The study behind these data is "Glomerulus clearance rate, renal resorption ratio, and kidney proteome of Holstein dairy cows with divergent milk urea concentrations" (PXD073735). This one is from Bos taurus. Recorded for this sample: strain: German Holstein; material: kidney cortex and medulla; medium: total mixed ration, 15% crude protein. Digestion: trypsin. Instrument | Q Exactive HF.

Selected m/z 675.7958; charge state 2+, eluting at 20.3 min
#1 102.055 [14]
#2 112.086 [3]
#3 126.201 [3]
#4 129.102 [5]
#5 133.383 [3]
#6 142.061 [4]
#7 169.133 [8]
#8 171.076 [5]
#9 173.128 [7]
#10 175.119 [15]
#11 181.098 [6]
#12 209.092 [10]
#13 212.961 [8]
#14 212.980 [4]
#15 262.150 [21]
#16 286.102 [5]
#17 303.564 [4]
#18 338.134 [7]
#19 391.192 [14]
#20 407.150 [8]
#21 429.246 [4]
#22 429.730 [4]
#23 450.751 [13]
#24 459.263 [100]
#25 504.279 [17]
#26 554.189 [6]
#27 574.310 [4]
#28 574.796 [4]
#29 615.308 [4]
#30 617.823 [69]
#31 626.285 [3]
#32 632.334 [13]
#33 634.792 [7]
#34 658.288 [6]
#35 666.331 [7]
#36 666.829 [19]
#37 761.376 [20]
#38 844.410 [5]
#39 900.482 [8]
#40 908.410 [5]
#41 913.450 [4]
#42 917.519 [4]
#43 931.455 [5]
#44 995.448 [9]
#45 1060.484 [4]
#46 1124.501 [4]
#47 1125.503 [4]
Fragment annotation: 262.150 -> y2+ | 761.376 -> y6+ | 504.279 -> y4+ | 175.119 -> y1+ | 391.192 -> y3+ | 102.055 -> a1+ | 632.334 -> y5+ | 209.092 -> b2-H2O+ | 995.448 -> y8+ | 338.134 -> b3-H2O+ | 844.410 -> y7-CH4SO+ | 908.410 -> y7+ | 1060.484 -> y9-CH4SO+ | 615.308 -> y5-NH3+ | 112.086 -> immonium R-NH3
Candidates, best first:
- EPESM[Oxidation]EQLESR: 99%
Modified residues: oxidation on M5 | Theoretical neutral mass: 1349.5769 Da | Precursor error: +0.1 ppm | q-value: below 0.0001